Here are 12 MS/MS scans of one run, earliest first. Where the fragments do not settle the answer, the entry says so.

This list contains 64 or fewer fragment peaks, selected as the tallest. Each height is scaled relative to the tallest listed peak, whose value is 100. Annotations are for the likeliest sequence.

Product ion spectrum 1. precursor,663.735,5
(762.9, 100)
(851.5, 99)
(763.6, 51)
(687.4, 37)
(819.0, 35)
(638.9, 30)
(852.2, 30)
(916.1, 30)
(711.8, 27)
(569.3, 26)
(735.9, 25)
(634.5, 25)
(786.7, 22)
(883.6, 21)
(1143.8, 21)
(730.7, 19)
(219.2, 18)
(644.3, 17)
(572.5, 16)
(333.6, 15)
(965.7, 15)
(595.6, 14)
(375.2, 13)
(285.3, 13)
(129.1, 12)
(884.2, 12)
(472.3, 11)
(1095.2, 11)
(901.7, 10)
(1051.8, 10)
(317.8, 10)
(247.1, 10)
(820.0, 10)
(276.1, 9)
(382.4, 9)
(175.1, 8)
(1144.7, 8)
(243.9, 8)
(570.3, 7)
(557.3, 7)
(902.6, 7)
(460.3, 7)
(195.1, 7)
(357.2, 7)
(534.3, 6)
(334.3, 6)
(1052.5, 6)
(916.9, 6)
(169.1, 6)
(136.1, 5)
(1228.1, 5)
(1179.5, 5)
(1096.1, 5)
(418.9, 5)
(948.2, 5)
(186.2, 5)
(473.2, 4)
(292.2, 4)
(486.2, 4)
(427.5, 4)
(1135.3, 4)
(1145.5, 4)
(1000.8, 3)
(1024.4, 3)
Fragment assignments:
m/z 175.1: y1 +R
m/z 634.5: y5
m/z 317.8: y5++
m/z 1051.8: y20++
m/z 730.7: y21+++ +S
m/z 1179.5: y23++ +AP
m/z 1228.1: y24++ +P
m/z 819.0: y24+++
m/z 884.2: y26+++ +PP
m/z 247.1: b2 +VF
m/z 375.2: b3 +Q
m/z 472.3: b4 +P
m/z 569.3: b5 +P
m/z 285.3: b5++
m/z 1000.8: b20++
m/z 357.2: b3-H2O
m/z 219.2: a2
m/z 382.4: y6++ or b7++
m/z 763.6: y6 or b7
m/z 473.2: b4 isotope
m/z 570.3: b5 isotope
Sequence: VFQPPPPPPAPSGDGATEKERGPGGQQ[Deamidated]PPQHR - 40% or VFQPPPPPPAPSGDGATEKERGPGGQQPPQHR via the M+1 peak - 35% or VFQPPPPPPAPSGDGATEKERGPGGQ[Deamidated]QPPQHR - 15%

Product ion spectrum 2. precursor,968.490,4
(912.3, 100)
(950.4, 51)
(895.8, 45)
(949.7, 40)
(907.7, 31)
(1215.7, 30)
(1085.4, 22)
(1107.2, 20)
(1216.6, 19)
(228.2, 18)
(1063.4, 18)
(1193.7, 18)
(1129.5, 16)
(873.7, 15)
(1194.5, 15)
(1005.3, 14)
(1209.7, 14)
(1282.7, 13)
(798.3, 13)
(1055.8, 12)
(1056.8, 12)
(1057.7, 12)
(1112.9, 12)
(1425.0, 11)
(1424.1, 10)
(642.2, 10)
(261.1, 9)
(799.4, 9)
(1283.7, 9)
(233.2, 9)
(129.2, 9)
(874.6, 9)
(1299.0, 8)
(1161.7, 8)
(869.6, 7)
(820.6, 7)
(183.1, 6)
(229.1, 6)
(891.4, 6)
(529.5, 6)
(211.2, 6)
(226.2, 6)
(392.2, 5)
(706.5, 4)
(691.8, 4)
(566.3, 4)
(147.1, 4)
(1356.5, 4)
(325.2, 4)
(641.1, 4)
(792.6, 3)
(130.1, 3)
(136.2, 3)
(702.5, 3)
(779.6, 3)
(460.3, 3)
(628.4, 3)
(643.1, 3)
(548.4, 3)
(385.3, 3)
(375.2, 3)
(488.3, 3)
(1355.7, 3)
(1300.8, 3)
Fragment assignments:
m/z 147.1: y1 +K
m/z 702.5: y6
m/z 529.5: y9++ +PEE
m/z 1282.7: y11 +PK
m/z 642.2: y11++
m/z 1005.3: y17++
m/z 1055.8: y18++ +T
m/z 779.6: y20+++ +IL
m/z 1299.0: y22++ +EM
m/z 1424.1: y24++ +HI
m/z 949.7: y24+++
m/z 1215.7: y31+++
m/z 228.2: b2 +IN
m/z 325.2: b3 +P
m/z 488.3: b4 +Y
m/z 706.5: b6 +MS
m/z 129.2: y1-H2O
m/z 385.3: y3-H2O
m/z 211.2: b2-NH3
m/z 460.3: a4
m/z 136.2: Y immonium
m/z 1283.7: y11 isotope
Sequence: INPYMSSPC[Dioxidation]HIEMILTEKEQIVPKPEEEVAQKK - 60% or INPYMSSPCHIEM[Dioxidation]ILTEKEQIVPKPEEEVAQKK - 15% or INPYM[Dioxidation]SSPCHIEMILTEKEQIVPKPEEEVAQKK - 5%
Too few site-determining ions to place the modification firmly.

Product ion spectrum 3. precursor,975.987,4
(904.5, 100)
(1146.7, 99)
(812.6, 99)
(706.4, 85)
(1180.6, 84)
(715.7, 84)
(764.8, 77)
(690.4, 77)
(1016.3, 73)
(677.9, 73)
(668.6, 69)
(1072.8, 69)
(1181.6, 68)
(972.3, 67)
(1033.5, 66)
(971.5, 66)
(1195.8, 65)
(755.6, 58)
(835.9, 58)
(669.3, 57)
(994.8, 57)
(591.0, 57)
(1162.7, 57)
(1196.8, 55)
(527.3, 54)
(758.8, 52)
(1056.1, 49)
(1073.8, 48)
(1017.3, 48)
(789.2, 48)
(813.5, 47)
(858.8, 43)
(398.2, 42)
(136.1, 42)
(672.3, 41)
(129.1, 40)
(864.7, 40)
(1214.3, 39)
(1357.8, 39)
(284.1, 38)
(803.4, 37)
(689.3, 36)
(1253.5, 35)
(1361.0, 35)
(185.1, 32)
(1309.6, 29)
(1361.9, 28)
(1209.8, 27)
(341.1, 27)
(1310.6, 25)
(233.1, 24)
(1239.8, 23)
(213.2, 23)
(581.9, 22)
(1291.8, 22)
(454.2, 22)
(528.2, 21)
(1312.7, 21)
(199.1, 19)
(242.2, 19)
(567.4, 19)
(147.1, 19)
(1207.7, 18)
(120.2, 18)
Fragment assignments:
m/z 147.1: y1 +K
m/z 284.1: y2 +H
m/z 690.4: y5 +YNE
m/z 803.4: y6 +L
m/z 904.5: y7 +T
m/z 1033.5: y8 +E
m/z 1180.6: y9 +F
m/z 591.0: y9++
m/z 1309.6: y10 +E
m/z 1214.3: y30+++
m/z 398.2: b3 +FLH
m/z 1016.3: b17++
m/z 677.9: b17+++
m/z 1072.8: b18++ +L
m/z 715.7: b18+++
m/z 1195.8: b20++ +FV
m/z 864.7: b22+++ +NS
m/z 1361.0: b23++ +E
m/z 129.1: y1-H2O
m/z 233.1: a2
m/z 527.3: y4 or b4
m/z 971.5: precursor-H2O++++
m/z 120.2: F immonium
m/z 136.1: Y immonium
m/z 1181.6: y9 isotope
m/z 1310.6: y10 isotope
Sequence: FLHENQLTHTDLKPENILFVNSEFETLYNEHK via the M+1 peak - 50% or FLHENQLTHTDLKPEN[Deamidated]ILFVNSEFETLYNEHK - 15% or FLHEN[Deamidated]QLTHTDLKPENILFVNSEFETLYNEHK - 5% or FLHENQ[Deamidated]LTHTDLKPENILFVNSEFETLYNEHK - 5%

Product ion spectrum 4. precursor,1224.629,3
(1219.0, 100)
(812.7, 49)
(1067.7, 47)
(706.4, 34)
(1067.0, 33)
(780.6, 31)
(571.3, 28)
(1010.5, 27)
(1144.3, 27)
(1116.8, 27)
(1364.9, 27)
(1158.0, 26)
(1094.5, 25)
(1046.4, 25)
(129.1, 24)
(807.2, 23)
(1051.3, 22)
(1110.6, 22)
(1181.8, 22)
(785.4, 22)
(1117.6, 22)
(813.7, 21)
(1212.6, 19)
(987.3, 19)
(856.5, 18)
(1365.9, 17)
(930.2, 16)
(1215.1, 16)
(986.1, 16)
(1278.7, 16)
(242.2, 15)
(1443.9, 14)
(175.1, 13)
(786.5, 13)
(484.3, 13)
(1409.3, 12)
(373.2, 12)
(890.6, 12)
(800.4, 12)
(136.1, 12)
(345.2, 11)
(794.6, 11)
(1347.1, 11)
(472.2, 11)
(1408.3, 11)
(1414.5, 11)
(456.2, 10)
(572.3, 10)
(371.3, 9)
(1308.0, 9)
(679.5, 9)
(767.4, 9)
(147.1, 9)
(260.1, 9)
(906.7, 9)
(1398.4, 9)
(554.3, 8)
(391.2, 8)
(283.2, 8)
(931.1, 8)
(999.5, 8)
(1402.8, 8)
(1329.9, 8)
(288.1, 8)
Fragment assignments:
m/z 147.1: y1 +K
m/z 260.1: y2 +L
m/z 391.2: y3 +M
m/z 780.6: y14++
m/z 930.2: y17++ +PSD
m/z 987.3: y18++ +N
m/z 1158.0: y21++ +LEV
m/z 1308.0: y23++ +YH
m/z 1364.9: y24++ +N
m/z 1408.3: y25++ +S
m/z 1443.9: y26++ +A
m/z 1144.3: y31+++
m/z 1181.8: y32+++ +I
m/z 242.2: b2 +KI
m/z 371.3: b3 +E
m/z 484.3: b4 +I
m/z 571.3: b5 +S
m/z 785.4: b7 +TI
m/z 856.5: b8 +A
m/z 472.2: b9++ +S
m/z 679.5: b12++ +NYH
m/z 800.4: b14++ +LE
m/z 999.5: b18++
m/z 1278.7: b24++
m/z 1051.3: b29+++
m/z 1094.5: b30+++ +E
m/z 129.1: y1-H2O
m/z 373.2: y3-H2O
m/z 554.3: b5-NH3
m/z 767.4: b7-H2O
m/z 456.2: a4
m/z 1329.9: a12
m/z 136.1: Y immonium
m/z 572.3: b5 isotope
m/z 786.5: b7 isotope
Sequence: KIEISTIASNYHLEVNPSDAGNSDRVVIQEMLK via the M+1 peak - 45% or KIEISTIASNYHLEVNPSDAGNSDRVVIQ[Deamidated]EMLK - 35%

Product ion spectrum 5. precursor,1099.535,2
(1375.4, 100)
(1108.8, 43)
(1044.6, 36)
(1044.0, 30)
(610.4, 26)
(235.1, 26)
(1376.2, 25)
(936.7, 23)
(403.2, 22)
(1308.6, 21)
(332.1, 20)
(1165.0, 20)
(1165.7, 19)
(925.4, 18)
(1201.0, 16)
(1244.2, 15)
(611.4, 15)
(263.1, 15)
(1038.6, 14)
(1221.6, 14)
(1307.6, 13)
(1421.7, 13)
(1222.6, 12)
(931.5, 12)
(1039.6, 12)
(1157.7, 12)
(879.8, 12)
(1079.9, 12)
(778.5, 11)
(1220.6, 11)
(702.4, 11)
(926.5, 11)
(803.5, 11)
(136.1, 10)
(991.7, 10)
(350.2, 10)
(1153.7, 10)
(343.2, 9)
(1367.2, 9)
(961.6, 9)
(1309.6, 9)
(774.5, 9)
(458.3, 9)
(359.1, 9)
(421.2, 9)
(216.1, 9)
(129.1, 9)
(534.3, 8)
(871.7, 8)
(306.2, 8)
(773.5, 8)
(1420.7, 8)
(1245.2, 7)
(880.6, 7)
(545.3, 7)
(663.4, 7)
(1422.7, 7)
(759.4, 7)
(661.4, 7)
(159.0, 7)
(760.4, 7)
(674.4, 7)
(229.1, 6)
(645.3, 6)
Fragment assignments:
m/z 359.1: y3 +ALR
m/z 545.3: y5 +VS
m/z 773.5: y7 +DL
m/z 1221.6: y11
m/z 1308.6: y12 +S
m/z 1420.7: y13-NH3
m/z 1222.6: y11 isotope
Sequence: KAKESSEESGEFDDLVSALR via the M+1 peak - 90%
Modifications: none

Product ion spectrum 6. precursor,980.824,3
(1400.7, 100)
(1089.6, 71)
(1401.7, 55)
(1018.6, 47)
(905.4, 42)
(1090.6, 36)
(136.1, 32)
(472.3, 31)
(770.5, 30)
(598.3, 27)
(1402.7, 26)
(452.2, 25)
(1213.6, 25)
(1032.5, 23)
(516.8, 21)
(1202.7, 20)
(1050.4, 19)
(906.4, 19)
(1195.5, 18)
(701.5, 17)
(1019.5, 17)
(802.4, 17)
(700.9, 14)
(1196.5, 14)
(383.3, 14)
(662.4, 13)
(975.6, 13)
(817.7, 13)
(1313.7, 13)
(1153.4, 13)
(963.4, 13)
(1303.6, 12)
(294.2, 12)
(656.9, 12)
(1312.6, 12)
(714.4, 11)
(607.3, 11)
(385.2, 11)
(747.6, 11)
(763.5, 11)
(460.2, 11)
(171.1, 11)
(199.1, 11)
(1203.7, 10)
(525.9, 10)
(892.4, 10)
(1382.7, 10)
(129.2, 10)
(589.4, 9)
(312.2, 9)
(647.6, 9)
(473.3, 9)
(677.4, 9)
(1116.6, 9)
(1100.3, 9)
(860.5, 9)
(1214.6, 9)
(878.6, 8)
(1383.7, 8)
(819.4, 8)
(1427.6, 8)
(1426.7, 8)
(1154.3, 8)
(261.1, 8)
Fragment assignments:
m/z 385.2: y3 +PLR
m/z 472.3: y4 +S
m/z 294.2: y5++ +D
m/z 802.4: y7 +NT
m/z 905.4: y8 +C
m/z 1018.6: y9 +L
m/z 1089.6: y10 +A
m/z 1202.7: y11 +I
m/z 1303.6: y12 +T
m/z 1400.7: y13 +P
m/z 700.9: y13++
m/z 452.2: b4
m/z 662.4: b6 +PL
m/z 763.5: b7 +T
m/z 892.4: b8 +E
m/z 963.4: b9 +A
m/z 1050.4: b10 +S
m/z 525.9: b10++
m/z 1213.6: b11 +Y
m/z 607.3: b11++
m/z 1312.6: b12 +V
m/z 656.9: b12++
m/z 1426.7: b13 +N
m/z 770.5: b14++ +L
m/z 1032.5: b10-H2O
m/z 1195.5: b11-H2O
m/z 860.5: b16-H2O++
m/z 136.1: Y immonium
m/z 473.3: y4 isotope
m/z 906.4: y8 isotope
m/z 1019.5: y9 isotope
m/z 1090.6: y10 isotope
m/z 1203.7: y11 isotope
m/z 1214.6: b11 isotope
m/z 1401.7: y13 isotope
m/z 1427.6: b13 isotope
Sequence: ADHQPLTEASYVNLPTIALCNTDSPLR via the M+1 peak - 75% or ADHQPLTEASYVN[Deamidated]LPTIALCNTDSPLR - 10%
The extra dalton could be deamidation or an isotope peak.

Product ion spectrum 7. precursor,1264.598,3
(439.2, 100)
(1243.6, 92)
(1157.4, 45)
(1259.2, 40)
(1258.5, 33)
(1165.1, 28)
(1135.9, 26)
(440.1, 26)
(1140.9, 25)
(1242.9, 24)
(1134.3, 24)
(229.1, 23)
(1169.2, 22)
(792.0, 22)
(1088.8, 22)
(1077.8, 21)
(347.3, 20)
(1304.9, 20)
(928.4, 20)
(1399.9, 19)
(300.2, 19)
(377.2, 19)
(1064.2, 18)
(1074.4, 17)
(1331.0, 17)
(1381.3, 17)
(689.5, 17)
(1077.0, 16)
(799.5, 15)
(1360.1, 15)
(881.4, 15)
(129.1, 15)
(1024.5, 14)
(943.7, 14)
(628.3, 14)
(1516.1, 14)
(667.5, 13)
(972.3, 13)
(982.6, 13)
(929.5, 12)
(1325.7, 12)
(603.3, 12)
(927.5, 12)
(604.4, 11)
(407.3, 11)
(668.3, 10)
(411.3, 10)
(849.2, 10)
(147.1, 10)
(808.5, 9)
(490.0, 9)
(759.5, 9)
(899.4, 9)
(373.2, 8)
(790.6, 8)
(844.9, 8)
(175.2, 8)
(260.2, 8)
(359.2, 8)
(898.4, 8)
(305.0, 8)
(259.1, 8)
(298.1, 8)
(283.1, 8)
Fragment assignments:
m/z 147.1: y1 +K
m/z 260.2: y2 +L
m/z 407.3: y3 +M[Oxidation]
m/z 667.5: y5 +FI
m/z 792.0: y13++
m/z 943.7: y16++ +GFV
m/z 972.3: y17++ +G
m/z 1077.0: y19++ +PL
m/z 1399.9: y25++
m/z 229.1: b2 +NN
m/z 300.2: b3 +A
m/z 603.3: b6 +STD
m/z 881.4: b8 +YD
m/z 982.6: b19++
m/z 129.1: y1-H2O
m/z 283.1: b3-NH3
m/z 359.2: a4
m/z 1165.1: y31+++ or b22-H2O++
m/z 1258.5: precursor-H2O+++
Sequence: NNASTDYDLSDKSIN[Deamidated]PLGGFVHYGEVTNDFIM[Oxidation]LK - 55% or NNASTDYDLSDKSINPLGGFVHYGEVTN[Deamidated]DFIM[Oxidation]LK - 10%
Too few site-determining ions to place the modification firmly.

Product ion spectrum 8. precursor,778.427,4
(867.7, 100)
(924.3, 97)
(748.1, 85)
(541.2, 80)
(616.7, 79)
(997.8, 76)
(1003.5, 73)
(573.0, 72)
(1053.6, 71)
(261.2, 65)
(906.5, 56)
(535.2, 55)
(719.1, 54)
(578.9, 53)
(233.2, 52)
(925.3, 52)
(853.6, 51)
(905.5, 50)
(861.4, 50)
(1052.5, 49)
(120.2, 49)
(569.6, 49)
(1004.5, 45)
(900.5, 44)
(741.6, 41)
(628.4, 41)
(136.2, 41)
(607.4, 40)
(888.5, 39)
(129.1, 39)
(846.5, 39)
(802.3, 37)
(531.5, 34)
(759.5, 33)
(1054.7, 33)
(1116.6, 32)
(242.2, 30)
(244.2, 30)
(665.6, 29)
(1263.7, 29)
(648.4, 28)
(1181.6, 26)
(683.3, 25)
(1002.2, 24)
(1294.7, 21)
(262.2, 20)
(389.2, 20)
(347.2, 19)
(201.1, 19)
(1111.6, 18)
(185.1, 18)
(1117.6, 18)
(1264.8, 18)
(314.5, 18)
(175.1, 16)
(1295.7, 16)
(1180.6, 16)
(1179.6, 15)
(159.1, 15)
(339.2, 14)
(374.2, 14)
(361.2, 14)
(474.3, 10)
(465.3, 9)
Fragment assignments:
m/z 244.2: y2 +PK
m/z 347.2: y3 +C
m/z 531.5: y5 +AL
m/z 759.5: y7 +LD
m/z 888.5: y8 +E
m/z 1003.5: y9 +D
m/z 1116.6: y10 +I
m/z 1263.7: y11 +F
m/z 465.3: b8++
m/z 719.1: b12++
m/z 541.2: b14+++ +PS
m/z 867.7: b15++ +I
m/z 578.9: b15+++
m/z 924.3: b16++ +I
m/z 616.7: b16+++
m/z 997.8: b17++ +F
m/z 665.6: b17+++
m/z 1111.6: b19++ +ID
m/z 741.6: b19+++
m/z 129.1: y1-H2O
m/z 242.2: a2
m/z 120.2: F immonium
m/z 1004.5: y9 isotope
m/z 1117.6: y10 isotope
m/z 1264.8: y11 isotope
Sequence: LRQIFAEATLRHPSIIFIDELDALCPK via the M+1 peak - 90%
Modifications: none

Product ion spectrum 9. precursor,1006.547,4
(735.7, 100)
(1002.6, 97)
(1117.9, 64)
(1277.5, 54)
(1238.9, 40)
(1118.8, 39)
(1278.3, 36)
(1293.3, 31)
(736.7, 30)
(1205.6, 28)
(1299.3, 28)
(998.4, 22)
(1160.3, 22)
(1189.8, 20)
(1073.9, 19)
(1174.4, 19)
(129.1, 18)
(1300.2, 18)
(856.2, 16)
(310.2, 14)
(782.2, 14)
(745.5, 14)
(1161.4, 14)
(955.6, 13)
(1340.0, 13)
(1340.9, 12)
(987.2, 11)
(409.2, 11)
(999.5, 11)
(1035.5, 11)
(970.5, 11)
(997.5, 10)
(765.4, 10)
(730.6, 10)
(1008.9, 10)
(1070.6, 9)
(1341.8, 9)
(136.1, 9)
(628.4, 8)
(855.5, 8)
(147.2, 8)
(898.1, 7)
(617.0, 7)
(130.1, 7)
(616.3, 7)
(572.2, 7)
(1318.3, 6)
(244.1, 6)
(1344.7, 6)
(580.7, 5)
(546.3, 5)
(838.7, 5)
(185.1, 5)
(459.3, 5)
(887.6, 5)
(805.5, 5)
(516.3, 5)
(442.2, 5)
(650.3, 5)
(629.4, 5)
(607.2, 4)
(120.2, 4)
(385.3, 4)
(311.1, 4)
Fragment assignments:
m/z 147.2: y1 +K
m/z 310.2: y2 +Y
m/z 409.2: y3 +V
m/z 765.4: y6 +LQD
m/z 735.7: y12++
m/z 1117.9: y19++
m/z 745.5: y19+++
m/z 1174.4: y20++ +L
m/z 855.5: y22+++ +CI
m/z 1340.0: y23++ +D
m/z 244.1: b2 +KD
m/z 459.3: b5 +GSA
m/z 546.3: b6 +S
m/z 805.5: b9 +GTT
m/z 516.3: b11++ +LL
m/z 580.7: b12++ +E
m/z 616.3: b13++ +A
m/z 1344.7: b14 +L
m/z 730.6: b15++ +D
m/z 782.2: b16++ +C
m/z 838.7: b17++ +I
m/z 1277.5: b25++
m/z 1205.6: b34+++
m/z 129.1: y1-H2O
m/z 442.2: b5-NH3
m/z 136.1: Y immonium
Sequence: KDGSASGTTLLEALDCILPPTRPTDKPLRLPLQDVYK via the M+1 peak - 85%
Modifications: none

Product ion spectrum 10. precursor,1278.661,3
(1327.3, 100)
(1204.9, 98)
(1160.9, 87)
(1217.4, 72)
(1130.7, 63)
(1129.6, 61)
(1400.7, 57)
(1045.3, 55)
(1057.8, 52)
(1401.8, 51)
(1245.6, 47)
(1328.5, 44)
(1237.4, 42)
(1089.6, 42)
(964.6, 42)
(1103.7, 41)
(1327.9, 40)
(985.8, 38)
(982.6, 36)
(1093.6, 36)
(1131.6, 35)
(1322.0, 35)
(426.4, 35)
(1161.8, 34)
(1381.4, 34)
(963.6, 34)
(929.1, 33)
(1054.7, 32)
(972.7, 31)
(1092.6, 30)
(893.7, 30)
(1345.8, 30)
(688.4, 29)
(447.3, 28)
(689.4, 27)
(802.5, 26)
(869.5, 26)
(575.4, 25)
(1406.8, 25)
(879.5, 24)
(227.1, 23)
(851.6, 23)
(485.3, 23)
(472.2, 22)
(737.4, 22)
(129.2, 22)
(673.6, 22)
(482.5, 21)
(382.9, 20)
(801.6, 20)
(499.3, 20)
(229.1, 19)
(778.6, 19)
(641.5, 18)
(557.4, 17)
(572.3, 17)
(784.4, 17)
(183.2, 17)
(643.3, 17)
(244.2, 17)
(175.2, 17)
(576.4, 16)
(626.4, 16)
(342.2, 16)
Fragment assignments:
m/z 175.2: y1 +R
m/z 472.2: y4 +SPL
m/z 688.4: y6 +TD
m/z 802.5: y7 +N
m/z 1400.7: y13
m/z 1245.6: y23++
m/z 227.1: b2 +LL
m/z 641.5: b6
m/z 1345.8: b12
m/z 673.6: b12++
m/z 778.6: b14++ +PL
m/z 893.7: b16++ +TE
m/z 929.1: b17++ +A
m/z 972.7: b18++ +S
m/z 1160.9: b21++ +YVN[Deamidated]
m/z 784.4: y7-H2O
m/z 1045.3: b19-H2O++
m/z 1089.6: y10 or y20++
m/z 1103.7: b20++ or y30+++
m/z 1217.4: b22++ or b11
m/z 1401.8: y13 isotope
Sequence: LLVVTDPRADHQPLTEASYVN[Deamidated]LPTIALCNTDSPLR - 80%

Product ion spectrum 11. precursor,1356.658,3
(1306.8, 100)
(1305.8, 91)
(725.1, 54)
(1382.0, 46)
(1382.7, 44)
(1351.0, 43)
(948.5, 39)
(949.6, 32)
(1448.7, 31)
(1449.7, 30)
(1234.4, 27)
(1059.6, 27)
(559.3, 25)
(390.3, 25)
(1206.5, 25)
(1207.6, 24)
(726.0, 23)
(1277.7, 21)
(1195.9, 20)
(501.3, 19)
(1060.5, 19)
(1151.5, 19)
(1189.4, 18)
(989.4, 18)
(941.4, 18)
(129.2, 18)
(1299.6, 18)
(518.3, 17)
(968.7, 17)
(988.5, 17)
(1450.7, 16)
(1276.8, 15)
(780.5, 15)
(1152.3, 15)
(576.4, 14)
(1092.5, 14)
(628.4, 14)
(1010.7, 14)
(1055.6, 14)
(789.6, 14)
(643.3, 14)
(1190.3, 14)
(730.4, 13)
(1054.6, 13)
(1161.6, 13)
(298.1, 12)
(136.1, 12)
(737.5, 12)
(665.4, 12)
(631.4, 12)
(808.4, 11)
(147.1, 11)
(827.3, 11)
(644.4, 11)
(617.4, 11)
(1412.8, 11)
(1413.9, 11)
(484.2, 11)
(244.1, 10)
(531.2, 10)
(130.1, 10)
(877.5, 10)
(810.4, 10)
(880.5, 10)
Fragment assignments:
m/z 147.1: y1 +K
m/z 390.3: y3 +GW
m/z 518.3: y4 +K
m/z 665.4: y5 +F
m/z 948.5: y7 +PW
m/z 1448.7: y12
m/z 725.1: y12++
m/z 789.6: y13++ +E
m/z 968.7: y16++ +NML
m/z 1054.6: y18++ +GD
m/z 1382.0: y24++
m/z 576.4: b5
m/z 988.5: b9
m/z 1059.6: b10 +A
m/z 1206.5: b11 +F
m/z 1305.8: b12 +V
m/z 129.2: y1-H2O
m/z 559.3: b5-NH3
m/z 1351.0: precursor-H2O+++
m/z 136.1: Y immonium
m/z 1060.5: b10 isotope
m/z 1449.7: y12 isotope
Sequence: KIGYNPDTVAFVPISGWN[Deamidated]GDNMLEPSANMPWFKGWK - 55% or KIGYNPDTVAFVPISGWNGDNMLEPSANMPWFKGWK via the M+1 peak - 25%

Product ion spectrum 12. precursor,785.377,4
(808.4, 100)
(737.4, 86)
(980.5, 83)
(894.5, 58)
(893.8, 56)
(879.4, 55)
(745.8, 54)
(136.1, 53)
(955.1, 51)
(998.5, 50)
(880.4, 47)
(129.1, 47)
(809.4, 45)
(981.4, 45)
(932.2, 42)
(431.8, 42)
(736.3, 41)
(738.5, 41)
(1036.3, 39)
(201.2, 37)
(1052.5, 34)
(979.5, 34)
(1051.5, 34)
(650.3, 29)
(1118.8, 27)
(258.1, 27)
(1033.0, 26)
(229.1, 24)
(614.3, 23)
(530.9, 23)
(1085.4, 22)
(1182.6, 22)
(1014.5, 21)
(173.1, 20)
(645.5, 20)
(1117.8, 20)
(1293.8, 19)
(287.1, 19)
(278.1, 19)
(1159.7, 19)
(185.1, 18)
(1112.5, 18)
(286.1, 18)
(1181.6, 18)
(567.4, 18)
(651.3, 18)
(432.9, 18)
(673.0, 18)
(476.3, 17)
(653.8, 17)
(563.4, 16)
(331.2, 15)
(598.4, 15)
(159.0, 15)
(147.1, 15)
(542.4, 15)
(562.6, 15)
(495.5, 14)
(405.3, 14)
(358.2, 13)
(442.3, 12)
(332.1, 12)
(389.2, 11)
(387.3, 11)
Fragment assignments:
m/z 147.1: y1 +K
m/z 389.2: y3 +LE
m/z 476.3: y4 +S
m/z 563.4: y5 +S
m/z 650.3: y6 +S
m/z 737.4: y7 +S
m/z 808.4: y8 +A
m/z 879.4: y9 +A
m/z 980.5: y10 +T
m/z 1051.5: y11 +A
m/z 1182.6: y12 +M
m/z 229.1: b2 +DI
m/z 614.3: b5 +KEK
m/z 431.8: b7++ +LC[Dioxidation]
m/z 598.4: b10++ +YVA
m/z 567.4: b14+++
m/z 955.1: b26+++
m/z 998.5: b27+++ +E
m/z 129.1: y1-H2O
m/z 258.1: y2-H2O
m/z 201.2: a2
m/z 136.1: Y immonium
m/z 738.5: y7 isotope
m/z 809.4: y8 isotope
m/z 981.4: y10 isotope
Sequence: DIKEKLC[Dioxidation]YVALDFEQEMATAASSSSLEK - 85%
Modifications: dioxidation on C7

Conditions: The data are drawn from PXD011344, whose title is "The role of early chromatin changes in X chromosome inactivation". Source organism: Mus musculus. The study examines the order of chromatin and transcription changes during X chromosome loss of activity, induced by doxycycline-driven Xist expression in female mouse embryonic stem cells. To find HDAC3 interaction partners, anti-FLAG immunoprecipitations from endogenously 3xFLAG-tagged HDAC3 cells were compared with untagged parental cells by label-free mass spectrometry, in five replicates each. Enzyme: trypsin. How were the spectra acquired? On Orbitrap Fusion, using HCD. Low-resolution MS/MS; allow 0.5 m/z on fragment masses.